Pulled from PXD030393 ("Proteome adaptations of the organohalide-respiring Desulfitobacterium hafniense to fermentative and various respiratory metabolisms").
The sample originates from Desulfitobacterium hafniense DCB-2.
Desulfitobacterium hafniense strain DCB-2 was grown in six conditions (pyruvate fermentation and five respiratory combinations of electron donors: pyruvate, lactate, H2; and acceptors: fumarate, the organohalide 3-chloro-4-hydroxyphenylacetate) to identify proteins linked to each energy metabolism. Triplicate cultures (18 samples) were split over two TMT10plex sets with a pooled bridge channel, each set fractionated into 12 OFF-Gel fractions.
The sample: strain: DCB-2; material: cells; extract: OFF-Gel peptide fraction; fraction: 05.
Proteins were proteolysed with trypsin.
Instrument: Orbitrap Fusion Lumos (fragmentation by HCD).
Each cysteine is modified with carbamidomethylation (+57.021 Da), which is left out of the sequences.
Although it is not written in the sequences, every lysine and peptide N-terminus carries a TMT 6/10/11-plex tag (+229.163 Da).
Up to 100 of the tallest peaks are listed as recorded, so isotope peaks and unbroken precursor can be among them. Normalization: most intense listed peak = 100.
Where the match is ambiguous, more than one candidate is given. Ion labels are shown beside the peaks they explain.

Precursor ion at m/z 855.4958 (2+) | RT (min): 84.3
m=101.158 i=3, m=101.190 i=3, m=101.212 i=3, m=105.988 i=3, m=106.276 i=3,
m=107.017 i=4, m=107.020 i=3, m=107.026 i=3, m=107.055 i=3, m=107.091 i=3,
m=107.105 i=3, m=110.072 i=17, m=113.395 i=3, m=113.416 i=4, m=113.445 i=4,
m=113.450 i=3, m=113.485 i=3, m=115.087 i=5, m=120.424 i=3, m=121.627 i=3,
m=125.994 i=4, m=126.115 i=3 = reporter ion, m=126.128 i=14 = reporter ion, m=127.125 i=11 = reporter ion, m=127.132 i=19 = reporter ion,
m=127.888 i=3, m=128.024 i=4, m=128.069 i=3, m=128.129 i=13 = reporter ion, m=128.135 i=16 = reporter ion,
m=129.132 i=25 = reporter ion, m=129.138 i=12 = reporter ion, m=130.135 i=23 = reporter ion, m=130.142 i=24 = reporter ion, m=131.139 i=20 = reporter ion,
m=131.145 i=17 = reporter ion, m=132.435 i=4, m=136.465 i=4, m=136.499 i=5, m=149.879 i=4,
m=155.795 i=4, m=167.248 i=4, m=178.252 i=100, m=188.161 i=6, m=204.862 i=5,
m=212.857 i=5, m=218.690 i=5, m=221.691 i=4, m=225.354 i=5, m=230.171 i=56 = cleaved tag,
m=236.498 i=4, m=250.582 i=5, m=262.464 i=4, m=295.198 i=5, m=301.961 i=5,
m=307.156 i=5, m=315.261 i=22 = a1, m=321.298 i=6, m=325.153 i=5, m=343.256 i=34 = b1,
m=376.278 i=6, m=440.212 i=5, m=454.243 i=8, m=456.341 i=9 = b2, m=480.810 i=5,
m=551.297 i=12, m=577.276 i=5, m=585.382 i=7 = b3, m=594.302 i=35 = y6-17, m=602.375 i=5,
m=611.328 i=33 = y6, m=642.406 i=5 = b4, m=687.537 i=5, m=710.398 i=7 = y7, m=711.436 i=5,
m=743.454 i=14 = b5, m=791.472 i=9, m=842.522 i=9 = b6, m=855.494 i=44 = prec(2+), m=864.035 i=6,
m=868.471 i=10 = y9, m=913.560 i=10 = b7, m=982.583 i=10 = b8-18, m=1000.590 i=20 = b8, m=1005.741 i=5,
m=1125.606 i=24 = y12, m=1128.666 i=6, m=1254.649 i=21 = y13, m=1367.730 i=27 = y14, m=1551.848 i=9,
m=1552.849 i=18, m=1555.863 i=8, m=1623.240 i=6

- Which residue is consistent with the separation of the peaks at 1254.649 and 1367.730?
  The gap equals 113.081 and corresponds to leucine or isoleucine (L/I), which has a residue mass of 113.084.

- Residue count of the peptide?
  The peptide has 15 residues.

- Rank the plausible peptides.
  ILEGTVASVPPQGGR, confident

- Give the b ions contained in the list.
  b1, b2, b3, b4, b5, b6, b7 and b8.

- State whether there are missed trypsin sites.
  No site was missed.

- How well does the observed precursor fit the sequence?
  Theory gives m/z 855.4910; the error is then +5.6 ppm.